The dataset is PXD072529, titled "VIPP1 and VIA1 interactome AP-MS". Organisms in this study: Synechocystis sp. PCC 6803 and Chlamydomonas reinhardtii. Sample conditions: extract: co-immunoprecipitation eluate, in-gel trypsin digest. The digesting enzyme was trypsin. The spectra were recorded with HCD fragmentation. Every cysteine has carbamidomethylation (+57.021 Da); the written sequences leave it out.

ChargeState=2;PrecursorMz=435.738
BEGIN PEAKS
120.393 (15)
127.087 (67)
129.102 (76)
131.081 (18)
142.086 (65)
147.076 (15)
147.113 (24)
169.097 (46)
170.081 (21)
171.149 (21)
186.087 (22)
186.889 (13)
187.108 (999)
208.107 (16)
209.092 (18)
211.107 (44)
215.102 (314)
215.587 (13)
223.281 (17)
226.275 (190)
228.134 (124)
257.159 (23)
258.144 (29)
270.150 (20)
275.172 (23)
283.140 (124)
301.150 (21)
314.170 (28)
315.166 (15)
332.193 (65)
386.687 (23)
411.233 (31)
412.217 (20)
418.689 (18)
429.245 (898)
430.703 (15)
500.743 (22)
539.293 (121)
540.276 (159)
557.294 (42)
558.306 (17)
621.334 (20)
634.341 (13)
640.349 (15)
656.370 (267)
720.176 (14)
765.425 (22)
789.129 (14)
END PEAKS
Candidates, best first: {"DVVQPGQK": "near certain"}
Modifications: none
Monoisotopic mass: 869.4607 Da
Explained intensity: 77%
Bond coverage: 6 of 7
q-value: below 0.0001
Measured neutral mass: 869.461 Da
Order not fixed by the main ion series: D1-V2
Fragment ions: 187.108 -> a2+, 429.245 -> y4+, 215.102 -> b2+, 656.370 -> y6+, 540.276 -> y5-NH3+, 228.134 -> internal-VQ, 283.140 -> internal-QPG, 129.102 -> y1-H2O+, 332.193 -> y3+, 411.233 -> y4-H2O+, 258.144 -> y2-NH3+, 314.170 -> b3+, 147.113 -> y1+, 257.159 -> y2-H2O+, 275.172 -> y2+, 186.087 -> internal-GQ, 412.217 -> y4-NH3+, 315.166 -> y3-NH3+